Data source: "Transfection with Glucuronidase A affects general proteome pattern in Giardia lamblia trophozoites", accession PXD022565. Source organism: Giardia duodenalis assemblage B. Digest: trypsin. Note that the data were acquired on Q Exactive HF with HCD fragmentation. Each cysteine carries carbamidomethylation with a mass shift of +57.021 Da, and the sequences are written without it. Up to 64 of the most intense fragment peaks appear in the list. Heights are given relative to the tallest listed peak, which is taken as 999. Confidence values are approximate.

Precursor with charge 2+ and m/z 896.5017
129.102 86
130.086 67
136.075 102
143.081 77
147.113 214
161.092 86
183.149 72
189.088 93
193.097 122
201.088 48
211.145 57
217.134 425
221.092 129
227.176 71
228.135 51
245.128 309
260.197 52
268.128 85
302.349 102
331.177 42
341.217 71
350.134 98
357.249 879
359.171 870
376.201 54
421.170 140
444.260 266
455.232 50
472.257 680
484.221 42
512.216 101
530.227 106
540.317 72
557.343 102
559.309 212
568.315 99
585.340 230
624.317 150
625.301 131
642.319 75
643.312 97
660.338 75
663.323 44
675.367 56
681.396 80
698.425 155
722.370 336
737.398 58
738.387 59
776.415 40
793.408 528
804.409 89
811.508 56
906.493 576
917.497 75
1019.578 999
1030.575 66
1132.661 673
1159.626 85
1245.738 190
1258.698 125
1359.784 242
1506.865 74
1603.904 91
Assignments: 147.113 (y1), 260.197 (y2), 357.249 (y3), 559.309 (y5), 722.370 (y6), 793.408 (y7), 906.493 (y8), 1019.578 (y9), 1132.661 (y10), 1245.738 (y11), 1359.784 (y12), 1506.865 (y13), 1603.904 (y14), 189.088 (b2), 660.338 (b6), 129.102 (y1-H2O), 130.086 (y1-NH3), 268.128 (b3-H2O), 530.227 (b5-NH3), 642.319 (b6-H2O), 643.312 (b6-NH3), 161.092 (a2), 183.149 (internal PL-CO), 211.145 (internal PL), 217.134 (internal PF-CO), 227.176 (internal LI), 228.135 (internal NL), 245.128 (internal PF), 341.217 (internal NLI), 359.171 (internal PFN), 472.257 (internal PFNL), 585.340 (internal PFNLI), 698.425 (internal PFNLIL), 136.075 (imm(Y))
ID: STPFNLILLAYSDPLK [almost certain, 99%]
Modifications: none
Chemical formula: C85H134N18O24
Calculated monoisotopic mass: 1790.9818 Da
Precursor error: +3.9 ppm
Intensity explained: 77%
Backbone bonds with an ion: 13 of 15
Order not fixed by the main ion series: S1-T2, S12-D13